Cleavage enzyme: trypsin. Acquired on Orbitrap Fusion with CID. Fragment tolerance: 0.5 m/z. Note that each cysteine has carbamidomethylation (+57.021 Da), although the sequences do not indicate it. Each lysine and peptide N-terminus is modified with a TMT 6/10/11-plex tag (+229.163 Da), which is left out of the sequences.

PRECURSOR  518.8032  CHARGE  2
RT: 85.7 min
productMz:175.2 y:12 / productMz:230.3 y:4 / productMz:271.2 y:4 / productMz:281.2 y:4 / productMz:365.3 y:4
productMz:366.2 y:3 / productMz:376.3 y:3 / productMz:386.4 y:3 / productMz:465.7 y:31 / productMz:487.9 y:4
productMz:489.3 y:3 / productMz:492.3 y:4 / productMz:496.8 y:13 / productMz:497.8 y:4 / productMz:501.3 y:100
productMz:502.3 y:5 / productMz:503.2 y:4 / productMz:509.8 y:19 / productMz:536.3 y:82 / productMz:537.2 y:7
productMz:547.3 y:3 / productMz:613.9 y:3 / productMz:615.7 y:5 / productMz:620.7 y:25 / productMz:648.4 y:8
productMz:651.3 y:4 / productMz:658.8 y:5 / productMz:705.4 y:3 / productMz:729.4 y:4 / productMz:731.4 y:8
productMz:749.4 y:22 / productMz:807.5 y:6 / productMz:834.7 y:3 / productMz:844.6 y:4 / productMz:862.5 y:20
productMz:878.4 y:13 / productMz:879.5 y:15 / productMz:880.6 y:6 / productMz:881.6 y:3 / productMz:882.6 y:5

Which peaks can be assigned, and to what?
175.2 y1+; 536.3 y4+; 651.3 y5+; 386.4 b2+; 501.3 b3+; 648.4 b4+; 749.4 b5+; 862.5 b6+; 271.2 y2-NH3+; 731.4 b5-H2O+; 844.6 b6-H2O+; 509.8 precursor-H2O++; 502.3 b3+ M+1; 537.2 y4+ M+1

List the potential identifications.
GVDFTIR - high, 99%

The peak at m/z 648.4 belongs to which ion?
At m/z 648.4: b4+, corresponding to the first 4 residues (GVDF), charge 1+.

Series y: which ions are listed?
y1, y4 and y5.

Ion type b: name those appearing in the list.
b2, b3, b4, b5 and b6.